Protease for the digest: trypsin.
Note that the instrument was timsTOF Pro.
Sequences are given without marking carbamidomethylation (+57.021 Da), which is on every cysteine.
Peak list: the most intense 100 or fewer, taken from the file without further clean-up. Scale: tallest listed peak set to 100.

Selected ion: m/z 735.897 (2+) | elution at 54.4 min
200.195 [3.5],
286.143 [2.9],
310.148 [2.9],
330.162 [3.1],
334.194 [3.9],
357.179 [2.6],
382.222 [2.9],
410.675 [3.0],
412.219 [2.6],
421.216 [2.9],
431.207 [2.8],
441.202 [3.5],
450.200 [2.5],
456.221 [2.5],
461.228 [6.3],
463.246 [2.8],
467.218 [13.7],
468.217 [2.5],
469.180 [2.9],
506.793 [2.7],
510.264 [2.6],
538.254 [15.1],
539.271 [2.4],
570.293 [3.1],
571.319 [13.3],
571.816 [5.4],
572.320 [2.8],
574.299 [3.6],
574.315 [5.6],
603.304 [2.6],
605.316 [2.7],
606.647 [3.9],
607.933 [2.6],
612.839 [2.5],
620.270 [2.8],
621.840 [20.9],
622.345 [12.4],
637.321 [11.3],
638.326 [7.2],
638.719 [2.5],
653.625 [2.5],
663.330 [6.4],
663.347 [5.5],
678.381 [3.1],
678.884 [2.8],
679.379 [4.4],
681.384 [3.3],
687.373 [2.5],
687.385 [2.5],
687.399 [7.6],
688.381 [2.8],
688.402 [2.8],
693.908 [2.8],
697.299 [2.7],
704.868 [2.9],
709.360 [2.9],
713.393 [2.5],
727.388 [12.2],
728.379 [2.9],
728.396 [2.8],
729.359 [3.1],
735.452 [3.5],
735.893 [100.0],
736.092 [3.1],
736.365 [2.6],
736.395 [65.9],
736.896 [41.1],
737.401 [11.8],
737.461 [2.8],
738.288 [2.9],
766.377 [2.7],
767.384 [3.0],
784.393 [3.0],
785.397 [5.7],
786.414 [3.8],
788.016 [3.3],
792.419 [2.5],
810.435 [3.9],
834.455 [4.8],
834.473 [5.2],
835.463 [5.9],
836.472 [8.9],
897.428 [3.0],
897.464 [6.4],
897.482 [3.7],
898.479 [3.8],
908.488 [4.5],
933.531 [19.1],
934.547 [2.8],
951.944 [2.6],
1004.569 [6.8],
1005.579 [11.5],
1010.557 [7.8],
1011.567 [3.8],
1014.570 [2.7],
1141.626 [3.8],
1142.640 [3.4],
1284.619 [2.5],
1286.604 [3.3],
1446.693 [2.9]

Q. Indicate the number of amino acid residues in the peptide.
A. The peptide has 13 residues.

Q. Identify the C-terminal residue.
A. Lysine, written K.

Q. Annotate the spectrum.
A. 461.228 is y4+ | 574.315 is y5+ +L | 687.399 is y6+ +I | 834.473 is y7+ +F | 933.531 is y8+ +V | 1004.569 is y9+ +A | 1141.626 is y10+ +H | 571.319 is y10++ | 621.840 is y11++ +T | 678.381 is y12++ +L | 330.162 is b3+ +DLT | 467.218 is b4+ +H | 538.254 is b5+ +A | 637.321 is b6+ +V | 784.393 is b7+ +F | 897.482 is b8+ +I | 1010.557 is b9+ +L | 612.839 is y11-H2O++ | 766.377 is b7-H2O+ | 510.264 is a5+ | 727.388 is p-NH3++ | 735.893 is p++ | 310.148 is internal THA | 571.816 is y10++ M+1 | 572.320 is y10++ M+2 | 622.345 is y11++ M+1 | 638.326 is b6+ M+1 | 678.884 is y12++ M+1 | 688.402 is y6+ M+1 | 736.395 is p++ M+1 | 736.896 is p++ M+2 | 737.401 is p++ M+3 | 898.479 is b8+ M+1 | 1011.567 is b9+ M+1

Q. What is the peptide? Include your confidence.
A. DLTHAVFILENAK (very high)

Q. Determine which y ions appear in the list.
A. y4, y5, y6, y7, y8, y9, y10, y11 and y12.

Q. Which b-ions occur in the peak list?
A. b3, b4, b5, b6, b7, b8 and b9.